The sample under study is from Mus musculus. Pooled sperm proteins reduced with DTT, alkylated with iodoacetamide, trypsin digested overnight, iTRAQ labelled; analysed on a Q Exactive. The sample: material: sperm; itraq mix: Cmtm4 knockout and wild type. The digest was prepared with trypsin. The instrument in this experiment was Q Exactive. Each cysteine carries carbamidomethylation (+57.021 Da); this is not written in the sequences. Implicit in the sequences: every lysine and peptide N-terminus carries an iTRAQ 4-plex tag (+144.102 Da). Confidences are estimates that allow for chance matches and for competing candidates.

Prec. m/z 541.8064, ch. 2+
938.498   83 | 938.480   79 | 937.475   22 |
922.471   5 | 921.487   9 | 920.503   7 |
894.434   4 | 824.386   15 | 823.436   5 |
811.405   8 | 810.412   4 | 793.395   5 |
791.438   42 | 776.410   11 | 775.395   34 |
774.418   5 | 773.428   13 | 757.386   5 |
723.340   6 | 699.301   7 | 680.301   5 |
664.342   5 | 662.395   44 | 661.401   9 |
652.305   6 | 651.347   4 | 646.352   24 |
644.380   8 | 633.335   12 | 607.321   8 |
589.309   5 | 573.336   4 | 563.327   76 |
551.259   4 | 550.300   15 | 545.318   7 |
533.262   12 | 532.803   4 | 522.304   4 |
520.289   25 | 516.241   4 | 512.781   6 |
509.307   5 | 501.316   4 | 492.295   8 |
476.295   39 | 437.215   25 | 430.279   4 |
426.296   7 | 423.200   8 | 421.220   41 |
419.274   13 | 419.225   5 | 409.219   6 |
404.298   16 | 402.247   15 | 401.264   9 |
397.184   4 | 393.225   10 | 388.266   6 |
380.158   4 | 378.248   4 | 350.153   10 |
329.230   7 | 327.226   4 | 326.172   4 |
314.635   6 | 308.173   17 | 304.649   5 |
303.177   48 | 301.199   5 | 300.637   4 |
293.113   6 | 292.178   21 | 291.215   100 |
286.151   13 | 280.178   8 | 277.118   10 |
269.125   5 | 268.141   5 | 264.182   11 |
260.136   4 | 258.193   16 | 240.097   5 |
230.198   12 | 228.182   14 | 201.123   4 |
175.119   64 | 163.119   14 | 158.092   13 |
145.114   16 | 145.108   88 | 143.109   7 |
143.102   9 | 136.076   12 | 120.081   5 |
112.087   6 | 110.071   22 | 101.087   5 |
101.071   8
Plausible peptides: {"FEVSGQK": 0.99}
Mods: only the fixed ones
Elemental formula: C43[13C]6H79N11[15N]2O14
Calculated mass: 1081.6011 Da
Share of listed intensity explained: 41%
Source protein: 1-acyl-sn-glycerol-3-phosphate acyltransferase beta (Agpat2, Q8K3K7)
Position in protein: 78-84
Order taken from the database: none
Matched peaks: y1+ = 291.215, intact tag = 145.108, y4+ = 563.327, y5+ = 662.395, y6+ = 791.438, b2+ = 421.220, y3+ = 476.295, b3+ = 520.289, b1+ = 292.178, y2-NH3+ = 402.247, y2+ = 419.274, y6-H2O+ = 773.428, a1+ = 264.182, a2+ = 393.225, y2-H2O+ = 401.264, a3+ = 492.295, immonium Q = 101.071, b4+ = 607.321, y5-H2O+ = 644.380, y4-H2O+ = 545.318, b4-H2O+ = 589.309, b5+ = 664.342, immonium F = 120.081, y6-NH3+ = 774.418, prec-H2O++ = 532.803